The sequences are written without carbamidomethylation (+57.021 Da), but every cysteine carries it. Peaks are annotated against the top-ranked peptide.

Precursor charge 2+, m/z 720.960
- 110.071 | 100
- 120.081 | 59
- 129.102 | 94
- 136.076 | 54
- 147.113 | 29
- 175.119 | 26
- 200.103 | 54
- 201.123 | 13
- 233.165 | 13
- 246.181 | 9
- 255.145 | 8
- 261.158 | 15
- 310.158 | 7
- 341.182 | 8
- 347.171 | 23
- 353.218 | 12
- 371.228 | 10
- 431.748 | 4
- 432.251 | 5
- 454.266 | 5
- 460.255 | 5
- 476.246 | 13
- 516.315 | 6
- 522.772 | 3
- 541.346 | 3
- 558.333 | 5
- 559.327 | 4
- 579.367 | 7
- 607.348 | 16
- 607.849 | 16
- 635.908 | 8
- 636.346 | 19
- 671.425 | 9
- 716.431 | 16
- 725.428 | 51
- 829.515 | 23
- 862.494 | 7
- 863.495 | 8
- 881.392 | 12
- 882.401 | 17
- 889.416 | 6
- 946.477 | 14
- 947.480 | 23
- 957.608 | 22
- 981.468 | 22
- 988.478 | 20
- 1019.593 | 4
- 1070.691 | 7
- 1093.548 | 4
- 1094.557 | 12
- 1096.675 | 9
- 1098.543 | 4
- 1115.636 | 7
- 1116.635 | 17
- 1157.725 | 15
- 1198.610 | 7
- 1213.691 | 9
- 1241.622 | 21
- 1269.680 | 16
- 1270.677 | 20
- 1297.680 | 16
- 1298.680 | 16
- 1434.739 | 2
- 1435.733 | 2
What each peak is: {"147.11": "y1+", "246.18": "y2+", "516.32": "y5+", "716.43": "y7+", "829.52": "y8+", "957.61": "y9+", "1070.69": "y10+", "1157.73": "y11+", "579.37": "y11++", "635.91": "y12++", "671.43": "y13++", "371.23": "b4+", "1096.68": "b11+", "129.10": "y1-H2O+", "353.22": "b4-H2O+"}
Leading candidate: VALSLKISIGNVVK
Reliability: high, 99%
PTMs: none | Formula: C66H121N17O18 | Intensity explained: 25% | Bond coverage: 11 of 13 | Organism: Homo sapiens | Measured neutral mass: 1439.905 Da | Residues the ladder does not order: S8-I9, G10-N11

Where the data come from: The sample was obtained from Homo sapiens. Proteolysis: trypsin. Method used for fragmentation: HCD.